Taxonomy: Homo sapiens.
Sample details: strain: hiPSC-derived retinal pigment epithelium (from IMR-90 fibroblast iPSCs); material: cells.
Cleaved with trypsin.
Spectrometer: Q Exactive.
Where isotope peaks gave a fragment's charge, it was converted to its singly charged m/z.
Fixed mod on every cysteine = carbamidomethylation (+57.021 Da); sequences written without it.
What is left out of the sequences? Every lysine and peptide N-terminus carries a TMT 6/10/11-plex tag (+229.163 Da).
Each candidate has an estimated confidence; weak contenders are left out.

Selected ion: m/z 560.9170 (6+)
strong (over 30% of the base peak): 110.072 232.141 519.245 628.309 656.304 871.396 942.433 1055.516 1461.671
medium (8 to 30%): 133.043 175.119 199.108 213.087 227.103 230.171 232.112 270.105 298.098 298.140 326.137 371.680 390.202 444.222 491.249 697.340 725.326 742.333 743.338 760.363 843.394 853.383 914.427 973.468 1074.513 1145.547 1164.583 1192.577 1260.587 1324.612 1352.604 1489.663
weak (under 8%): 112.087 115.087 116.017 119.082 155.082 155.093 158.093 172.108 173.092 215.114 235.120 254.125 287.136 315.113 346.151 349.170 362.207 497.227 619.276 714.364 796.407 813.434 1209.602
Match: CEHSQALHCHPEACGPDATCVNRPDGR (confidence 99%)
Modified residues: only the fixed ones
Molecular formula: C131[13C]4H211N46[15N]O46S4
Explained intensity: 89%
Species: Homo sapiens
Explained peaks: 110.07 immonium H; 112.09 immonium R-NH3; 133.04 immonium C(cam); 155.08 GP internal; 158.09 y1-NH3; 173.09 AT internal; 175.12 y1; 199.11 PE-CO internal; 213.09 PD internal; 215.11 y2-NH3; 227.10 PE internal; 230.17 cleaved tag; 232.14 y2; 235.12 HP internal; 287.14 SQA internal; 298.10 HC internal; 298.14 PEA internal; 315.11 CGP internal; 349.17 y6-NH3²⁺; 362.21 a1; 390.20 b1; 444.22 y4; 491.25 a2; 497.23 b10³⁺; 519.25 b2; 628.31 a3; 656.30 b3; 697.34 y6-NH3; 714.36 y6; 725.33 b4-H2O; 743.34 b4; 796.41 y7-NH3; 813.43 y7; 843.39 a5; 853.38 b5-H2O; 871.40 b5; 942.43 b6; 973.47 y8; 1055.52 b7; 1074.51 y9; 1145.55 y10; 1164.58 a8; 1192.58 b8; 1260.59 y11; 1324.61 a9; 1352.60 b9; 1461.67 a10; 1489.66 b10